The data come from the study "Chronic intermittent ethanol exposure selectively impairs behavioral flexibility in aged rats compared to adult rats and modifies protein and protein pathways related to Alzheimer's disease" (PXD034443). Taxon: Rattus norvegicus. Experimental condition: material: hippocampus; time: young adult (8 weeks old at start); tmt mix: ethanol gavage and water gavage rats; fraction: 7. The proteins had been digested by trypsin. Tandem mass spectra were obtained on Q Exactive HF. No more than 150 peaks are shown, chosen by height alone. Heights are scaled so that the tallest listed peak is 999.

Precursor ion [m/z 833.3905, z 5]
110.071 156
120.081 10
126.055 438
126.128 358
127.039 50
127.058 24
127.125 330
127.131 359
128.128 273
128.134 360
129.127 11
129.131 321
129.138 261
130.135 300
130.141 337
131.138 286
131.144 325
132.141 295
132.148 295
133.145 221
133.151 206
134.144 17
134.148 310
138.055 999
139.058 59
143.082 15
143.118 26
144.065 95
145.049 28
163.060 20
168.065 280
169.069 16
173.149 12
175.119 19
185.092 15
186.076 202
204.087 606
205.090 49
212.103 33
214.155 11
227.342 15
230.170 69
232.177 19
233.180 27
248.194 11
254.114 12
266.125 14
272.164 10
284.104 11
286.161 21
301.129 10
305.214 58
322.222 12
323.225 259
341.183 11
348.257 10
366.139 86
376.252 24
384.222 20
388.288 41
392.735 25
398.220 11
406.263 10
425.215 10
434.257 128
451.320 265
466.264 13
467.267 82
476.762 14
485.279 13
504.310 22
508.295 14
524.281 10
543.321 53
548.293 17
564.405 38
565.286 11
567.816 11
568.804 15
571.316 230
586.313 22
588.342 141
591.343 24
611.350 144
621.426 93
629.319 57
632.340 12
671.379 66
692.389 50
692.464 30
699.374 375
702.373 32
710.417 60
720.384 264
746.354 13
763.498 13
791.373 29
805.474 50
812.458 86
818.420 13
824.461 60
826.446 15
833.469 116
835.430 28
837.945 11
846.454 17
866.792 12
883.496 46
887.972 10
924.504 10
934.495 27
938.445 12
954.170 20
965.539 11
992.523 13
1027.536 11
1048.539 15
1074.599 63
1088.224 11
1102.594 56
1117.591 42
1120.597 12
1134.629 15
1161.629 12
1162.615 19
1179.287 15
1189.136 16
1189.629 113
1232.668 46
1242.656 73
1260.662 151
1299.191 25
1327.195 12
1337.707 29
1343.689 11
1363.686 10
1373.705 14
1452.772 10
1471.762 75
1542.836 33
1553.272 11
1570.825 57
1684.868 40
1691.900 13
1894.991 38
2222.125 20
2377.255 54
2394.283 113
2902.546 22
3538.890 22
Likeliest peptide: [TMTpro]-LNQASFHSAPNVNVC[Carbamidomethyl]K[TMTpro], glycosylated (about 1769 Da of glycan, composition uncertain)
Confidence: 0.90
Peaks accounted for:
- 451.32: y1 +K[TMTpro]
- 611.35: y2 +C[Carbamidomethyl]
- 710.42: y3 +V
- 824.46: y4 +N
- 1134.63: y7 +PNV
- 1102.59: b7
- 1189.63: b8 +S
- 1260.66: b9 +A
- 1471.76: b11 +PN
- 1570.83: b12 +V
- 1684.87: b13 +N
- 1117.59: y7-NH3
- 586.31: b8-H2O^2+
- 1242.66: b9-H2O
- 1074.60: a7
- 1161.63: a8
- 1232.67: a9
- 1542.84: a12
- 138.06: HexNAc fragment
- 144.07: HexNAc fragment
- 168.07: HexNAc-2H2O
- 186.08: HexNAc-H2O
- 204.09: HexNAc
- 366.14: HexHexNAc
- 1299.19: Y1^2+
- 2394.28: Y0
- 212.10: int(PN)
- 425.22: int(PNVN)
- 524.28: int(PNVNV)
- 110.07: H immonium
- 305.21: cleaved tag
- 126.13: reporter
- 127.13: reporter
- 127.13: reporter
- 128.13: reporter
- 128.13: reporter
- 129.13: reporter
- 129.13: reporter
- 129.14: reporter
- 130.14: reporter
- 130.14: reporter
- 131.14: reporter
- 131.14: reporter
- 132.14: reporter
- 132.15: reporter
- 133.15: reporter
- 133.15: reporter
- 134.14: reporter
- 134.15: reporter
- 139.06: HexNAc fragment isotope
- 169.07: HexNAc-2H2O isotope
- 205.09: HexNAc isotope